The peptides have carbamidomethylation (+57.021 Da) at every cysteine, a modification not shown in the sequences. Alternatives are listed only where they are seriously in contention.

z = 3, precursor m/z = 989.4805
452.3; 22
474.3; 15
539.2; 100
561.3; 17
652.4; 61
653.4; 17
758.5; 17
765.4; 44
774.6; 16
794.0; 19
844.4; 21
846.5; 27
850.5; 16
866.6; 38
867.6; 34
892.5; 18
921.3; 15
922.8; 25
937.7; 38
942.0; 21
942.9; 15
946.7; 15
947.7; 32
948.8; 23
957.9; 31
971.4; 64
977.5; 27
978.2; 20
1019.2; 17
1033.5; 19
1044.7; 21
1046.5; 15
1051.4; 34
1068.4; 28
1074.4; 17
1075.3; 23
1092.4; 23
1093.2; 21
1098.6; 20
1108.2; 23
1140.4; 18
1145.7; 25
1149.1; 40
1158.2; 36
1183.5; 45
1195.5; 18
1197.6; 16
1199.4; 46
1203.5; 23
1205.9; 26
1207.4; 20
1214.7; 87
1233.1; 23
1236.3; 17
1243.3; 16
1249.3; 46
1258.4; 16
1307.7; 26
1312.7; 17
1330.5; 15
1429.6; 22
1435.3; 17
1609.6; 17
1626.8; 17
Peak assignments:
* 452.3 = y3
* 539.2 = y4
* 652.4 = y5
* 765.4 = y6
* 866.6 = y7
* 937.7 = y8
* 1068.4 = y9
* 1183.5 = y10
* 1312.7 = y11
* 1626.8 = y14
* 892.5 = b15++
* 1051.4 = b18++
* 1158.2 = b20++
* 1214.7 = b21++
* 1258.4 = b22++
* 1046.5 = b9-H2O
* 1149.1 = b20-H2O++
* 1249.3 = b22-H2O++
* 653.4 = y5 isotope
ID: IAENFKVFDFELSNEDMATLLSYNR
Probability correct: 90%
Formula: C133H200N32O43S
Monoisotopic mass: 2965.4168 Da
Precursor mass error: +1.0 ppm
Explained intensity: 42%
Backbone bonds with an ion: 10 of 24
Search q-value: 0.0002
Stretches of unproven order: I1-E11, L12-N14, Y23-R25

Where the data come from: The origin of the sample is Rattus norvegicus. Protein cleavage by trypsin. Instrument of acquisition: LTQ Orbitrap Velos. Fragment m/z values are accurate only to about 0.5.